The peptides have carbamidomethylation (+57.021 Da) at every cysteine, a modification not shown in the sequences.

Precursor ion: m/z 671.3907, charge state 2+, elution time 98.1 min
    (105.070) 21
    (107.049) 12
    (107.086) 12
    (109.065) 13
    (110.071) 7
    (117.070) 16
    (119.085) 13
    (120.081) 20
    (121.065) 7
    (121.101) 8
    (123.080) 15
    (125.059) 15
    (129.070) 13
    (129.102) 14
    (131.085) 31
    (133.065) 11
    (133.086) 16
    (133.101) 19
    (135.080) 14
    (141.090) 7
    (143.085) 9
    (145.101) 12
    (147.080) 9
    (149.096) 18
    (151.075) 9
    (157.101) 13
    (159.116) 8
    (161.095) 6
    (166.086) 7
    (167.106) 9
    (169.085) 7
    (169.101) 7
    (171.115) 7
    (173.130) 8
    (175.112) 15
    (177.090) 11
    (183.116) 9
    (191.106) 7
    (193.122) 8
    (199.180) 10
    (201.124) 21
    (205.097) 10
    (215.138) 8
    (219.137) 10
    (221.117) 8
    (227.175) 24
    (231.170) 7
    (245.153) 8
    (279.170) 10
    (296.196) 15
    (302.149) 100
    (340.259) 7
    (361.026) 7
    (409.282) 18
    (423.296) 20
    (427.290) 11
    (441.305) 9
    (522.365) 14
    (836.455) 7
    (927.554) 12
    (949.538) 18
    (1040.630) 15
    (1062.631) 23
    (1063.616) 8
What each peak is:
ion	m/z
y1	205.097
y2	302.149
b9	927.554
b10	1040.630
Assignment: KTSDLIVLGLPW
Certainty: about even

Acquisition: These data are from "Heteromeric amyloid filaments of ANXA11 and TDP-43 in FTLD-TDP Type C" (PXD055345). Biological source: Homo sapiens. Conditions of this sample: material: prefrontal cortex, sarkosyl-insoluble filament extract; clinical group: FTLD-TDP type C; extract: sarkosyl-insoluble, chymotrypsin digest; fraction: 5. Cleavage enzyme: chymotrypsin. Which instrument and fragmentation? Q Exactive Plus and HCD.